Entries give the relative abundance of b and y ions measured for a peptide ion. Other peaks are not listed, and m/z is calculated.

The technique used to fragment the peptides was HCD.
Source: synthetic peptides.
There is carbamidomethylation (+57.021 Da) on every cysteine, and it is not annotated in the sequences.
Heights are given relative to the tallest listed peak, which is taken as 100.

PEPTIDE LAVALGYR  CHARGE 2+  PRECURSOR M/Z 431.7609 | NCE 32
175.119 91 y1+
185.128 63 b2+
284.197 22 b3+
375.219 31 y7++
395.204 35 y3+
508.288 59 y4+
579.325 100 y5+
678.393 70 y6+
749.430 44 y7+

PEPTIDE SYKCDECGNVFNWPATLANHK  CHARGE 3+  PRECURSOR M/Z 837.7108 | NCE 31
147.113 11 y1+
251.103 5 b2+
284.172 9 y2+
398.215 10 y3+
426.240 15 y8++
469.252 11 y4+
539.228 5 b4+
557.700 13 b9++
582.336 8 y5+
607.234 12 b10++
654.255 7 b5+
683.383 15 y6+
754.421 18 y7+
783.298 7 b6+
851.473 100 y8+
943.328 6 b7+
1037.553 14 y9+
1114.393 16 b9+
1151.596 9 y10+
1212.547 4 y20++
1213.461 9 b10+
1298.664 9 y11+
1360.530 4 b11+
1474.573 7 b12+
1660.652 4 b13+

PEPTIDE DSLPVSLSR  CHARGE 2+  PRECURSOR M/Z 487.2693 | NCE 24
175.119 1 y1+
203.066 8 b2+
262.151 1 y2+
281.171 1 y5++
316.150 4 b3+
329.698 82 y6++
375.235 1 y3+
386.240 11 y7++
413.203 1 b4+
462.267 11 y4+
512.271 1 b5+
561.336 6 y5+
599.304 1 b6+
658.388 100 y6+
771.472 3 y7+

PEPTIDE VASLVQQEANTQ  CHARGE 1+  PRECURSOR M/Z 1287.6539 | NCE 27
147.076 3 y1+
171.113 3 b2+
248.124 7 y2+
258.145 8 b3+
362.167 7 y3+
371.229 49 b4+
433.204 9 y4+
470.297 48 b5+
562.247 11 y5+
598.356 41 b6+
690.305 55 y6+
726.414 75 b7+
818.364 59 y7+
855.457 100 b8+
917.432 13 y8+
926.494 75 b9+
1030.516 3 y9+
1040.537 44 b10+
1117.548 6 y10+
1141.585 72 b11+

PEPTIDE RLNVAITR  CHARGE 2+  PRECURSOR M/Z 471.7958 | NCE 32
175.119 100 y1+
270.192 4 b2+
276.167 6 y2+
277.674 10 b5++
384.235 7 b3+
384.740 6 b7++
389.251 4 y3+
460.288 17 y4+
483.304 18 b4+
554.341 57 b5+
559.356 13 y5+
667.425 65 b6+
673.399 44 y6+
768.473 39 b7+
786.483 60 y7+

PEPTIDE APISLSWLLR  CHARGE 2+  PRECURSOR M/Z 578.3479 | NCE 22
169.097 39 b2+
175.119 12 y1+
282.181 36 b3+
288.203 14 y2+
369.213 19 b4+
401.287 11 y3+
482.297 20 b5+
494.303 16 y8++
542.829 100 y9++
569.329 32 b6+
587.366 24 y4+
674.398 70 y5+
755.409 2 b7+
787.482 29 y6+
868.493 6 b8+
874.515 97 y7+
981.577 5 b9+
987.599 47 y8+
1084.651 2 y9+

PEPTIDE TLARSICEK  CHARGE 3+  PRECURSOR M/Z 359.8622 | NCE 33
147.113 70 y1+
215.139 7 b2+
276.155 12 y2+
396.705 5 y6++
432.224 100 y7++
436.186 20 y3+
488.766 41 y8++
549.270 3 y4+
636.302 13 y5+
792.403 3 y6+
802.424 28 b7+
863.440 5 y7+

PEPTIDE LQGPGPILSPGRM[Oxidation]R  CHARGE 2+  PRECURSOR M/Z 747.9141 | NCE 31
175.119 62 y1+
242.150 39 b2+
299.171 26 b3+
322.154 10 y2+
453.246 16 b5+
521.795 16 y9++
587.341 21 b12++
598.832 45 y11++
627.343 100 y12++
632.330 11 y5+
663.382 9 b7+
691.372 21 y13++
719.362 28 y6+
776.466 11 b8+
832.446 8 y7+
863.499 10 b9+
1042.583 9 y9+
1173.674 19 b12+
1253.678 11 y12+

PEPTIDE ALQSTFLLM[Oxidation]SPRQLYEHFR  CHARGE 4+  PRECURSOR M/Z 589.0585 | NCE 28
175.119 14 y1+
185.128 46 b2+
313.187 16 b3+
459.246 8 y3+
531.605 25 y12+++
569.300 35 y13+++
618.322 33 y14+++
623.328 21 y9++
652.005 24 y15+++
666.844 37 y10++
681.016 17 y16+++
740.362 78 y11++
761.397 33 y18+++
761.419 33 b7+
796.904 100 y12++
853.446 59 y13++
926.980 29 y14++
977.504 11 y15++

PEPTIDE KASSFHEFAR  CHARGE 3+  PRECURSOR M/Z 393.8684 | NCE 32
175.119 28 y1+
200.139 2 b2+
246.156 12 y2+
287.171 1 b3+
329.669 3 b6++
330.167 71 y5++
374.203 1 b4+
393.224 54 y3+
403.701 19 y6++
447.217 16 y7++
490.733 31 y8++
521.272 7 b5+
522.267 100 y4+
526.251 25 y9++
658.331 2 b6+
659.326 57 y5+
806.394 15 y6+
893.426 14 y7+
980.458 3 y8+

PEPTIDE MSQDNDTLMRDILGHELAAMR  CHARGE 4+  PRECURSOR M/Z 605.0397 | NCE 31
175.119 52 y1+
219.080 32 b2+
377.197 13 y3+
414.213 33 y7++
442.724 24 y8++
448.234 32 y4+
499.266 11 y9++
504.931 8 y13+++
555.808 16 y10++
561.318 66 y5+
576.308 28 y15+++
614.650 13 y16+++
652.664 35 y17+++
690.360 76 y6+
691.007 59 y18+++
733.693 30 y19+++
762.704 100 y20+++
813.434 14 y14++
827.419 17 y7+
863.958 23 y15++
884.441 32 y8+
921.472 10 y16++
978.493 28 y17++
1036.007 33 y18++